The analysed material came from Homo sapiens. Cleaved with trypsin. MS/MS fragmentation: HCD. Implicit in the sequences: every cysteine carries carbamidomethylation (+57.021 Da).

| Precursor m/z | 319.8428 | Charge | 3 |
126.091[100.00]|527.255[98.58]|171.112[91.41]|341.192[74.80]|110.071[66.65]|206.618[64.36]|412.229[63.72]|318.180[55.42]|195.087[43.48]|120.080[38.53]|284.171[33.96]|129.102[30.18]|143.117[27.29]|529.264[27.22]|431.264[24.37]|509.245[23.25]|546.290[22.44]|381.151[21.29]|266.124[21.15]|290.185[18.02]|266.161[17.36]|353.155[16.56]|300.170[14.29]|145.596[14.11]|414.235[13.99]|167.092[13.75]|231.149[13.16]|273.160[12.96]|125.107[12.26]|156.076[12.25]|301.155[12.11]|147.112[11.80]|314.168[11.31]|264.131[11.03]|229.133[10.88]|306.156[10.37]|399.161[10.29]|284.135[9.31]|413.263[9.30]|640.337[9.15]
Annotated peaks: 110.071 (Imm-H); 120.080 (Imm-F); 129.102 (y1-H2O); 143.117 (a1); 147.112 (y1); 167.092 (int GH-CO); 171.112 (b1); 195.087 (int GH); 206.618 (y4²⁺); 264.131 (y5²⁺); 266.124 (int AGH); 266.161 (y2-H2O); 284.171 (y2); 290.185 (a2); 300.170 (b2-H2O); 301.155 (b2-NH3); 314.168 (precursor-NH3³⁺); 318.180 (b2); 341.192 (y3); 381.151 (int DAGH); 412.229 (y4); 414.235 (b3-NH3); 431.264 (b3); 509.245 (y5-H2O); 527.255 (y5); 529.264 (b4-NH3); 546.290 (b4); 640.337 (y6)
Plausible peptides:
* [Acetyl]-KFLDAGHK: 0.99
Modified residues: acetylation on the N-terminus
Calculated monoisotopic mass: 956.5080 Da
Precursor mass error: -1.5 ppm
Explained intensity: 81%
Cleavages seen: 7 of 7
Observed mass: 956.507 Da
Order not shown by the fragments: none